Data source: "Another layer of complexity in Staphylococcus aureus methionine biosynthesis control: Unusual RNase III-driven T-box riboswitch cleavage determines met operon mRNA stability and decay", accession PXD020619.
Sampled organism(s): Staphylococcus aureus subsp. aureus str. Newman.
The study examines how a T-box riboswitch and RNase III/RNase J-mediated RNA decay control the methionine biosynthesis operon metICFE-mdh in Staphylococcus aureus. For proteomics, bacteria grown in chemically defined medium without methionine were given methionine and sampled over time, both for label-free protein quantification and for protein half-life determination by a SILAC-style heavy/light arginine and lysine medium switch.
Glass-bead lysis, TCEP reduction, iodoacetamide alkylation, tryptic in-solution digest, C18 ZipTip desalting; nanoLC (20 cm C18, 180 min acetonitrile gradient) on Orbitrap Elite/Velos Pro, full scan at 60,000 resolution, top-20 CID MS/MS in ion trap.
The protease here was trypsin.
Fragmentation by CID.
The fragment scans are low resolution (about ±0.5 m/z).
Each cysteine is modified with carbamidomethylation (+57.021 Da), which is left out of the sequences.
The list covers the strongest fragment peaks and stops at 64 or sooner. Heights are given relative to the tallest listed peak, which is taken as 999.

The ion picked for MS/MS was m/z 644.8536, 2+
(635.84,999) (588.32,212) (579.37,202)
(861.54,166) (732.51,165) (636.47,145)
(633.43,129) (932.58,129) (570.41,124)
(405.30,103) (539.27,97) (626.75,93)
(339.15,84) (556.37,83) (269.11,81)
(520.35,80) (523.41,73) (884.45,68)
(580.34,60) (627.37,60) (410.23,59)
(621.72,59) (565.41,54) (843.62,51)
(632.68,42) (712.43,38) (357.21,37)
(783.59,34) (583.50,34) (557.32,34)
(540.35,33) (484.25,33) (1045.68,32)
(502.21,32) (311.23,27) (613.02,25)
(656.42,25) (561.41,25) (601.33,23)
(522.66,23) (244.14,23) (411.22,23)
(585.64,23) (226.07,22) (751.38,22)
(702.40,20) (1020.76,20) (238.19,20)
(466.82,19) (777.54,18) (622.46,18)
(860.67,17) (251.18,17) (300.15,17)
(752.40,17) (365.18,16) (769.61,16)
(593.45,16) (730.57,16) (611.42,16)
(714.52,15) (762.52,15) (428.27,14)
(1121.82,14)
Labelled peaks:
226.07	b2-H2O
244.14	b2
269.11	y2
339.15	b3-H2O
357.21	b3
405.30	y3
410.23	b4-H2O
428.27	b4
520.35	y4
523.41	y9^2+
539.27	b5-H2O
557.32	b5
570.41	b10-H2O^2+
579.37	b10^2+
633.43	y5
635.84	prec-H2O^2+
656.42	b6
714.52	y6-H2O
732.51	y6
751.38	b7-H2O
843.62	y7-H2O
861.54	y7
884.45	b8
932.58	y8
1045.68	y9
Interpretation: ENLAEVLDK(+8.01)HL (prob. 99%)
Modified residues: a heavy SILAC label on K9
Theoretical neutral mass: 1287.6914 Da
Precursor mass error: +1.0 ppm
Backbone bonds with an ion: 9 of 10